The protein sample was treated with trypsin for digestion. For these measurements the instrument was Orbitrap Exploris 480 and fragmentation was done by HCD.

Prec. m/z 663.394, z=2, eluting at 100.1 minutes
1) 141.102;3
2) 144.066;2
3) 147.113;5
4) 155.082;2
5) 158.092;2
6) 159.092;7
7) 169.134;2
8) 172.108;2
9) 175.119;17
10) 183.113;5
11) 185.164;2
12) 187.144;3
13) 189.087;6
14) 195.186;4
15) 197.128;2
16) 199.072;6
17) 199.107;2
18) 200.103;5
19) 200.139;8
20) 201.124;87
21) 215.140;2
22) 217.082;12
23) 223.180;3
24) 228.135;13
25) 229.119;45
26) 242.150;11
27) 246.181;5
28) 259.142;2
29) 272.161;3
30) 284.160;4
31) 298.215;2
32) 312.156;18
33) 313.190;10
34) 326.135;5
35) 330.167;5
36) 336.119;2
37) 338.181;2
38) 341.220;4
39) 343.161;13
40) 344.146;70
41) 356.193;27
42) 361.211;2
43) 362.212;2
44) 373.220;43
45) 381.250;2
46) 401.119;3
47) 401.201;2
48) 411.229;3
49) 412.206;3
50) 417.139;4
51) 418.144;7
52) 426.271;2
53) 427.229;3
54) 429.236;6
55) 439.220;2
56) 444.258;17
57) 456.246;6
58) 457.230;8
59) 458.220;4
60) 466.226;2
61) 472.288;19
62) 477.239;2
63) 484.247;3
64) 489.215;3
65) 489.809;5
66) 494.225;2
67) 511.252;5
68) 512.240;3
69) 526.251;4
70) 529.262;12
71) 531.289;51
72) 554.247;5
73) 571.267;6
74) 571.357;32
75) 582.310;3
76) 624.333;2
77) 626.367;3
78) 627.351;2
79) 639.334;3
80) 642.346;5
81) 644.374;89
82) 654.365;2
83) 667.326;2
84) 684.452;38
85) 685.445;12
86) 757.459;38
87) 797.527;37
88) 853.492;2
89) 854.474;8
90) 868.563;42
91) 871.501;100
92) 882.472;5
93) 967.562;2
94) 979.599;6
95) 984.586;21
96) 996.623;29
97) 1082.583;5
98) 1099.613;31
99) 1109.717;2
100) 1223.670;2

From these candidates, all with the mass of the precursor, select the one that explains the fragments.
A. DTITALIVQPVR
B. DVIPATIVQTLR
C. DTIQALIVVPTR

DTIQALIVVPTR, choice C.

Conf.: firm
Marked peaks: [(373.220, "y3+"), (868.563, "y8+"), (797.527, "y7+"), (571.357, "y5+"), (996.623, "y9+"), (356.193, "y3-NH3+"), (472.288, "y4+"), (312.156, "b3-H2O+"), (175.119, "y1+"), (217.082, "b2+"), (529.262, "b5+"), (313.190, "internal-IQA"), (189.087, "a2+"), (979.599, "y9-NH3+"), (199.072, "b2-H2O+"), (330.167, "b3+"), (489.809, "y9-H2O++"), (511.252, "b5-H2O+"), (642.346, "b6+"), (458.220, "b4+"), (512.240, "b5-NH3+"), (624.333, "b6-H2O+"), (259.142, "y2-NH3+"), (426.271, "y8-NH3++"), (158.092, "y1-NH3+"), (1109.717, "y10+"), (298.215, "internal-ALI")]